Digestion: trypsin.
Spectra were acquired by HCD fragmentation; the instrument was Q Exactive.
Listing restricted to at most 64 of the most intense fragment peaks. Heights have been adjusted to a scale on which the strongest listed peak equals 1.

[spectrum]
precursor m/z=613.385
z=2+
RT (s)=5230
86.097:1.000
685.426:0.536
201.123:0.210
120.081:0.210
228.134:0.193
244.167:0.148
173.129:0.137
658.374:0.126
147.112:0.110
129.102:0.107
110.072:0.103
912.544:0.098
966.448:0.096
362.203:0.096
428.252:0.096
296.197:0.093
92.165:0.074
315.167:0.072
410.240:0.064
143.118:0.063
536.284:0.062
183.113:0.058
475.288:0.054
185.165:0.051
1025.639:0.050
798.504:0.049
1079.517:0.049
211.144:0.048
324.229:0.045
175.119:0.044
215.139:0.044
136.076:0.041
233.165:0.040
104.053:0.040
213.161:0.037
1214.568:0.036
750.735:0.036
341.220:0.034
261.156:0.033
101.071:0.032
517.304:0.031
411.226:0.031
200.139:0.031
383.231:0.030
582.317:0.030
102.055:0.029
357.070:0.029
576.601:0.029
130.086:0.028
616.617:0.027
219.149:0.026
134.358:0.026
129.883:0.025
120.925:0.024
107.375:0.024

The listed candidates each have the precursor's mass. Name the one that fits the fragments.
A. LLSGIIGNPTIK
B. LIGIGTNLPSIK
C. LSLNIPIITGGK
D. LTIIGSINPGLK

C, peptide LSLNIPIITGGK. The b and y ion matches total 2 for A, 1 for B, 10 for C and 2 for D.

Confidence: near certain
Peaks accounted for: 86.097 immonium L/I, 129.102 y1-H2O+, 130.086 y1-NH3+, 147.112 y1+, 173.129 a2+, 183.113 b2-H2O+, 200.139 LN-CO internal, 201.123 b2+, 211.144 IP internal, 215.139 IT internal, 228.134 LN internal, 261.156 y3+, 296.197 b3-H2O+, 315.167 SLN internal, 324.229 IPI internal, 341.220 LNI internal, 362.203 y4+, 410.240 b4-H2O+, 411.226 b4-NH3+, 428.252 b4+, 475.288 y5+, 685.426 y7+, 798.504 y8+, 912.544 y9+, 1025.639 y10+